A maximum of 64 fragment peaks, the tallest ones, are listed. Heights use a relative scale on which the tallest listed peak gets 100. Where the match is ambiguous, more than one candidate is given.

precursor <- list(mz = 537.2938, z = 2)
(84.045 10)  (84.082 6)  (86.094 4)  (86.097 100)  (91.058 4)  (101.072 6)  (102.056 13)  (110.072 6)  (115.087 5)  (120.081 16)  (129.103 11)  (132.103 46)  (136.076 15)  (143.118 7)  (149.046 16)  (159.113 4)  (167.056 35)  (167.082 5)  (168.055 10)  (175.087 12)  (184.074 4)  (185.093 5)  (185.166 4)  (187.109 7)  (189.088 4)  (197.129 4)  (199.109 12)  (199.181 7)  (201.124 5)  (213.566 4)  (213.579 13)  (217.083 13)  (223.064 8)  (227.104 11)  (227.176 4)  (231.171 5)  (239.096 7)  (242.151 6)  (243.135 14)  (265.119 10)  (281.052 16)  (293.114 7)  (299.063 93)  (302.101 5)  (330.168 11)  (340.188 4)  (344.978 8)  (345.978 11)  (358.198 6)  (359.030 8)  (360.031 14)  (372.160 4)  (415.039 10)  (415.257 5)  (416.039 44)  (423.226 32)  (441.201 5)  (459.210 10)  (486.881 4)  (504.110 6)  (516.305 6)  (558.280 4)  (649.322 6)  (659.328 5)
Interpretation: SEIEVTPSVL, confident
PTMs: none
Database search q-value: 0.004
From protein: Partitioning defective 3 homolog (PARD3, Q8TEW0)
Precursor neutral mass: 1072.573 Da
Peaks accounted for:
- immonium E-H2O, 84.045
- immonium L/I, 86.097
- immonium E, 102.056
- y1, 132.103
- a2, 189.088
- b2, 217.083
- y2, 231.171
- b3, 330.168
- y4, 415.257
- b4-H2O, 441.201
- b4, 459.210
- y5, 516.305
- b5, 558.280
- b6, 659.328

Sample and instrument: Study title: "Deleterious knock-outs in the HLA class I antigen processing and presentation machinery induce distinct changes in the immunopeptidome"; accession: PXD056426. The specimen is from Homo sapiens. A protease was not used on the sample before the peptides were measured. Instrument = Q Exactive HF; fragmentation = HCD.